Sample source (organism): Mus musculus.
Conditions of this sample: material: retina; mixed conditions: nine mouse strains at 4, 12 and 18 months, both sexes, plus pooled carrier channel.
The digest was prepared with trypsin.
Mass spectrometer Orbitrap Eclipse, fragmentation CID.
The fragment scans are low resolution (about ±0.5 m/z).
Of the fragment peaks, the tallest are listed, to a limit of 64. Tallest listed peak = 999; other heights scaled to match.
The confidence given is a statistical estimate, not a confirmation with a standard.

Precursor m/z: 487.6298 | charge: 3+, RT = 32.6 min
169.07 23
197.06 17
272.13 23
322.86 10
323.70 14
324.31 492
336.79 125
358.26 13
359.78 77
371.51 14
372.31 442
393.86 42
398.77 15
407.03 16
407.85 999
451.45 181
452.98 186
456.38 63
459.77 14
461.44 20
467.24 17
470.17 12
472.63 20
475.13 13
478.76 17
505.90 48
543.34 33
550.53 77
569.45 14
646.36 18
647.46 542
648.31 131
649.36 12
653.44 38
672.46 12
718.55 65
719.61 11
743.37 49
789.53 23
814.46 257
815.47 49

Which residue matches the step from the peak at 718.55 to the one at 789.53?
A residue mass of 71.04, that of alanine (A), matches the observed gap of 70.98.

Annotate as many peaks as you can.
* 550.53 = y(2)
* 647.46 = y(3)
* 324.31 = y(3)^2
* 718.55 = y(4)
* 359.78 = y(4)^2
* 789.53 = y(5)
* 543.34 = b(2)
* 272.13 = b(2)^2
* 336.79 = b(3)^2
* 743.37 = b(4)
* 372.31 = b(4)^2
* 814.46 = b(5)
* 407.85 = b(5)^2
* 456.38 = b(6)^2
* 505.90 = b(7)^2
* 451.45 = y(1) or y(6)-17^2
* 648.31 = y(3)+i
* 719.61 = y(4)+i
* 815.47 = b(5)+i

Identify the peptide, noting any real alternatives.
(+304.21)-THEAAPVK(+304.21)
ID confidence: 99%
Also possible: nothing close

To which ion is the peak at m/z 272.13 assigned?
The signal at m/z 272.13 corresponds to b(2)^2, namely the first 2 residues (TH), charge 2+.